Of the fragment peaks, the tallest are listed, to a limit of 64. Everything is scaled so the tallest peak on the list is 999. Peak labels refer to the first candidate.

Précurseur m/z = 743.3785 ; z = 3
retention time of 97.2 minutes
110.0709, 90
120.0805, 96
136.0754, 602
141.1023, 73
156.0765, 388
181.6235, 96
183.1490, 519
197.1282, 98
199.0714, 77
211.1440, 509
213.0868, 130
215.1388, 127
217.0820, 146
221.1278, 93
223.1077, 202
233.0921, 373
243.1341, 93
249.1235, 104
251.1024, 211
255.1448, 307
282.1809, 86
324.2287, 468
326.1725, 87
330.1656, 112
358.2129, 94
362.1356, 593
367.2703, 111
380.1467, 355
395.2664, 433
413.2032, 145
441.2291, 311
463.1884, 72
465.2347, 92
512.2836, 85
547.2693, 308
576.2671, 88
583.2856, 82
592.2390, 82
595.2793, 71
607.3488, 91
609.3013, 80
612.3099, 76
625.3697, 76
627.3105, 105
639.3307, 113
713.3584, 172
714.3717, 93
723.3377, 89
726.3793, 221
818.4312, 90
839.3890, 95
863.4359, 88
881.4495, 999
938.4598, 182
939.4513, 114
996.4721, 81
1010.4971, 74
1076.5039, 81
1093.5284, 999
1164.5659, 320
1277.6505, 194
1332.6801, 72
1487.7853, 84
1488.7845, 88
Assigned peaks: 156.0765 (y1 +H) | 255.1448 (y2 +V) | 612.3099 (y5 +NKD) | 713.3584 (y6 +T) | 881.4495 (y8 +PA) | 441.2291 (y8^2+) | 996.4721 (y9 +D) | 1093.5284 (y10 +P) | 547.2693 (y10^2+) | 1164.5659 (y11 +A) | 1277.6505 (y12 +L) | 639.3307 (y12^2+) | 1487.7853 (y14 +PI) | 251.1024 (b2 +YS) | 380.1467 (b3 +E) | 595.2793 (y5-NH3) | 863.4359 (y8-H2O) | 1076.5039 (y10-NH3) | 233.0921 (b2-H2O) | 362.1356 (b3-H2O) | 576.2671 (b5-H2O) | 723.3377 (b6-H2O) | 223.1077 (a2) | 183.1490 (internal-PI-CO) | 197.1282 (internal-IT-H2O) | 199.0714 (internal-SE-H2O) | 211.1440 (internal-PI) | 213.0868 (internal-PD) | 215.1388 (internal-IT) | 217.0820 (internal-SE) | 221.1278 (internal-TF-CO) | 243.1341 (internal-EI) | 249.1235 (internal-TF) | 282.1809 (internal-LAP) | 324.2287 (internal-PIL) | 330.1656 (internal-SEI) | 358.2129 (internal-FPI) | 395.2664 (internal-PILA) | 512.2836 (internal-PATNK) | 607.3488 (internal-PILAPD) | 627.3105 (internal-PATNKD) | 110.0709 (Imm-H) | 120.0805 (Imm-F) | 136.0754 (Imm-Y) | 1488.7845 (y14 iso1)
Leading candidate: YSEITFPILAPDPATNKDVH
Certainty: 0.99
Runners-up: none
Mods: none
Precursor error: -1.1 ppm
Intensity explained: 85%
Bonds covered: 12 of 19
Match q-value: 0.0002
Observed mass: 2227.114 Da
Cleavage: one end was not made by the enzyme
Order taken from the database: Y1-S2, I4-F6, P7-I8, P13-A14, N16-D18

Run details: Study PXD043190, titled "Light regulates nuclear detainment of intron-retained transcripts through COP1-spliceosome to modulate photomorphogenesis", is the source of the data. The sample comes from Arabidopsis thaliana. Experimental condition: genotype: DCS2 overexpression (YFP tag); treatment: immunoprecipitation bait DCS2 (YFP tag). Proteolysis was carried out with trypsin. Acquired on Orbitrap Fusion with HCD.